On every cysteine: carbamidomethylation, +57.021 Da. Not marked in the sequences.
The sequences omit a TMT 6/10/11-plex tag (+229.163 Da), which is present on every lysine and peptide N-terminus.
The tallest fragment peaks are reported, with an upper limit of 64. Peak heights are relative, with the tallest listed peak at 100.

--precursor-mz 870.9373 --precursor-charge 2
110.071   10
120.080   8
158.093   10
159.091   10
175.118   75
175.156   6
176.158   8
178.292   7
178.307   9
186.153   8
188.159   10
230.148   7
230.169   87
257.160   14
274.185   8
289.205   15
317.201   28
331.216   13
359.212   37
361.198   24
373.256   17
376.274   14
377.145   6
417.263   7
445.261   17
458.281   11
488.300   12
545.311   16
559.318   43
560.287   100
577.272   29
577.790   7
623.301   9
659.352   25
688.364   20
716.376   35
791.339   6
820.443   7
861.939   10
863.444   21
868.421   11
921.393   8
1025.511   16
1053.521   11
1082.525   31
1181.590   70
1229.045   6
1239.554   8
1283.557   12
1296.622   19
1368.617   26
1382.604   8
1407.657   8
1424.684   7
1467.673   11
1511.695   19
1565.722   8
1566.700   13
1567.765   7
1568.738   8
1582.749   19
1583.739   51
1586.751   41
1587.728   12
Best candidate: SQDVGFW(kyn)EGEVVR, 90%
Modified residues: oxidation to kynurenine on W7 | Elemental formula: C74[13C]4H118N19[15N]O25 | Mass error: -4.7 ppm | Backbone bonds with an ion: 11 of 12 | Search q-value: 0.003 | Source protein: LIM domain and actin-binding protein 1 (Lima1, Q9ERG0) | Residues: 720-732 | Neutral mass: 1739.860 Da | Residues whose order the peaks leave open: G9-E10
Identified fragments:
Imm-F 120.080
y1-NH3 158.093
Imm-W 159.091
y1 175.118
cleaved tag 230.169
y2-NH3 257.160
y2 274.185
a1 289.205
b1 317.201
y3 373.256
internal W(kyn)EG 377.145
a2 417.263
b2 445.261
y5 559.318
b3 560.287
b4 659.352
y6 688.364
b5 716.376
parent-H2O++ 861.939
b6 863.444
y8 1025.511
b7 1053.521
y9 1082.525
y10 1181.590
y11 1296.622
b10 1368.617
y12-NH3 1407.657
y12 1424.684
b11 1467.673

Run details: Species listed for the study: Homo sapiens and Mus musculus. Sample conditions: method: TMT isobaric labelling, high pH reversed-phase fractionation, nanoLC-MS/MS DDA; fraction: fraction 7. Enzyme: trypsin. How were the ions fragmented? By HCD.